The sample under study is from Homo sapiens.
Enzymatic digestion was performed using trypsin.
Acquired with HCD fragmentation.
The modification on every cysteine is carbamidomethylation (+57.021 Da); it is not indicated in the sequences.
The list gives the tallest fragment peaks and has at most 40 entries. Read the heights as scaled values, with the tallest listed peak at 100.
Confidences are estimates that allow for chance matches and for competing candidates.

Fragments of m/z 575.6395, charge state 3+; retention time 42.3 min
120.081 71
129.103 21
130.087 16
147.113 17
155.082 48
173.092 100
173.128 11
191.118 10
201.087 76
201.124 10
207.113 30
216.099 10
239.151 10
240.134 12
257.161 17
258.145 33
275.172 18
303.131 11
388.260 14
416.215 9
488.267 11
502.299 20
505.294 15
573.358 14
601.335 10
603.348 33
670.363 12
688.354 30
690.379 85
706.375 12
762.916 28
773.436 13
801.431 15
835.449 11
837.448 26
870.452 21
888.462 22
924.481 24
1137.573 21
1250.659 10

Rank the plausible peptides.
AEIMRSLSFSTNLQK
How sure: 99%

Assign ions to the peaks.
120.08 = immonium F, 129.10 = y1-H2O+, 130.09 = y1-NH3+, 147.11 = y1+, 173.09 = a2+, 173.13 = int(SL-CO), 201.09 = b2+, 201.12 = int(SL), 216.10 = int(TN), 257.16 = y2-H2O+, 258.15 = y2-NH3+, 275.17 = y2+, 303.13 = int(STN), 388.26 = y3+, 416.22 = int(STNL), 488.27 = int(IMRS), 502.30 = y4+, 603.35 = y5+, 690.38 = y6+, 706.38 = y12++, 762.92 = y13++, 773.44 = a7+, 801.43 = b7+, 837.45 = y7+, 870.45 = b8-H2O+, 888.46 = b8+, 924.48 = y8+

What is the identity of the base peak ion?
m/z 173.092 is labelled a2+, which refers to the first 2 residues (AE), charge 1+, minus CO.

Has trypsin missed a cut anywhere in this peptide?
Missed sites: 1, after R5.